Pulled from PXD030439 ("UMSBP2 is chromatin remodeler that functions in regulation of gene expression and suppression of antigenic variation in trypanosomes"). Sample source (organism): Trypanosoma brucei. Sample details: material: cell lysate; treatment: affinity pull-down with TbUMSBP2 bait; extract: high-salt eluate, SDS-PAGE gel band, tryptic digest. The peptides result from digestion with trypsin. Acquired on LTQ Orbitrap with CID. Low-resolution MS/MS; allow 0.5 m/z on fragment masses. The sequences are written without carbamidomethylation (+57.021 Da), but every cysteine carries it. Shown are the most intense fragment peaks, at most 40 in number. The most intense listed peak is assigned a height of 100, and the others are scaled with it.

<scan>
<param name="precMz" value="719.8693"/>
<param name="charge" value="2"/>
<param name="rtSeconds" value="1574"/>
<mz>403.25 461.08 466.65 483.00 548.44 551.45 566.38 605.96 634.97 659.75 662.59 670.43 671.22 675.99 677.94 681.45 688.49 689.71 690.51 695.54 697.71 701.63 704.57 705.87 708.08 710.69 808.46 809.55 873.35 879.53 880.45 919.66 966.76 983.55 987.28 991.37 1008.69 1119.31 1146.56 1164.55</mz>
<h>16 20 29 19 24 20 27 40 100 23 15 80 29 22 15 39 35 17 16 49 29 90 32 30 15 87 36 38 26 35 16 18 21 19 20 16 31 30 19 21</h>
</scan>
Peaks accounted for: y10^2+ 634.97; parent-18^2+ 710.69; y11^2+ 670.43; y5 695.54; y6 808.46; y7 879.53; y8 1008.69; y4 566.38; b8 873.35; y4-18 548.44; b10 1164.55; b9-18 983.55; b10-18 1146.56; y7 M+1 880.45; a4 403.25
Peptide: VAMEEALEQYKK
Reliability: 99%
Formula: C63H103N15O21S | Calculated monoisotopic mass: 1437.7174 Da | Precursor mass error: +4.6 ppm | Share of listed intensity explained: 46% | Cleavages seen: 8 of 11 | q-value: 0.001 | Protein's organism: Trypanosoma brucei